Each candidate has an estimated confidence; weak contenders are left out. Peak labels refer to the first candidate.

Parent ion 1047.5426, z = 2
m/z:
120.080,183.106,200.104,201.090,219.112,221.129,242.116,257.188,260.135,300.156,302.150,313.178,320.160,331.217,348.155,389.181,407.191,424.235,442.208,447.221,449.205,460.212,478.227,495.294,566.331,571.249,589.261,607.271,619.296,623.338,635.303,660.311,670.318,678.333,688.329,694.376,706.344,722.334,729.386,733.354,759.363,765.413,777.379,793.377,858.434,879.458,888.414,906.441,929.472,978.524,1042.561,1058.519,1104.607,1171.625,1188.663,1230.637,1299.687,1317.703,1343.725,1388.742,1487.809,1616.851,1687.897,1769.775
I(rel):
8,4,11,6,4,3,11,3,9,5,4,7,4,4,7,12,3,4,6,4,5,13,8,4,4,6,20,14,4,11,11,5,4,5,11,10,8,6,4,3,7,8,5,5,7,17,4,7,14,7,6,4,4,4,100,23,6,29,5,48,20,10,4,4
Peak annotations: F immonium (120.08), int. FA (219.11), b3-H2O (242.12), int. AEV (300.16), int. ATF-H2O (302.15), int. ATF (320.16), int. FAE (348.16), b4-H2O (389.18), b4 (407.19), int. FAEV (447.22), int. TFAE (449.21), b5 (478.23), int. PLVNA (495.29), int. PLVNAA (566.33), b6-H2O (589.26), b6 (607.27), y5 (623.34), b7-H2O (688.33), y6 (694.38), b7 (706.34), b8-H2O (759.36), y7 (765.41), b8 (777.38), y8 (879.46), b9-H2O (888.41), y9 (978.52), y11-NH3 (1171.63), y11 (1188.66), y12-H2O (1299.69), y12 (1317.70), y13 (1388.74), y14 (1487.81), y15 (1616.85), y16 (1687.90)
Call: SATFAEVAEPLVNAAYEAIK (99%)
Modified residues: none; Formula: C95H148N22O31; Calculated monoisotopic mass: 2093.0681 Da; Precursor mass error: +1.2 ppm; Intensity explained: 68%; Bonds covered: 11 of 19; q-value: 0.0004; Precursor neutral mass: 2093.071 Da; Stretches of unproven order: S1-F4, P10-L11, Y16-K20

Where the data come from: The digesting enzyme was trypsin.